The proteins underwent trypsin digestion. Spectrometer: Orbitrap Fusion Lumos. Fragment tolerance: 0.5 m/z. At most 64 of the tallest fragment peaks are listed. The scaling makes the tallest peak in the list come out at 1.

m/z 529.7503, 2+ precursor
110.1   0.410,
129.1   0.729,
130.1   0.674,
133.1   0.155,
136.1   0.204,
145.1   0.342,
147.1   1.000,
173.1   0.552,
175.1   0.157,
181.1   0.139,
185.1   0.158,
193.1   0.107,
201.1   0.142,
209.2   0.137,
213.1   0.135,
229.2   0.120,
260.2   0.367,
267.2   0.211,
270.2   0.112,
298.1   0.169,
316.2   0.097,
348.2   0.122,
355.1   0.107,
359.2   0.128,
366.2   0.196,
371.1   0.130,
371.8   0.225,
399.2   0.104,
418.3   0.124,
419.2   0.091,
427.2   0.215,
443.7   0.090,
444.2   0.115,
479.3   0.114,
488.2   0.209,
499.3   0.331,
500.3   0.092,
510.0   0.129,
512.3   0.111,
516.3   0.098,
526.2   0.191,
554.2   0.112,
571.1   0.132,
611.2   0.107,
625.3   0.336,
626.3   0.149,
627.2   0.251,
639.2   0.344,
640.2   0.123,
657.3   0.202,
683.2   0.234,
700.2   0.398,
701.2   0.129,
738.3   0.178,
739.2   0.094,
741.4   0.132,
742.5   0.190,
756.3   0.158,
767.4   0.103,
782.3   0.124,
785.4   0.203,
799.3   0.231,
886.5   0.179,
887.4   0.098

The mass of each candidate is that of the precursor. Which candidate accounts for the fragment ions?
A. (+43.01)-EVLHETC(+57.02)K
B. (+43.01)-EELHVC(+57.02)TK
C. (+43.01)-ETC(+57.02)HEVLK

C

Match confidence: 0.90
Explained peaks:
- 147.1: y1
- 260.2: y2
- 359.2: y3
- 488.2: y4
- 625.3: y5
- 785.4: y6
- 886.5: y7
- 443.7: y7++
- 173.1: b1
- 571.1: b4
- 700.2: b5
- 799.3: b6
- 129.1: y1-H2O
- 767.4: y6-H2O
- 145.1: a1
- 110.1: immonium H
- 626.3: y5 isotope
- 701.2: b5 isotope
- 887.4: y7 isotope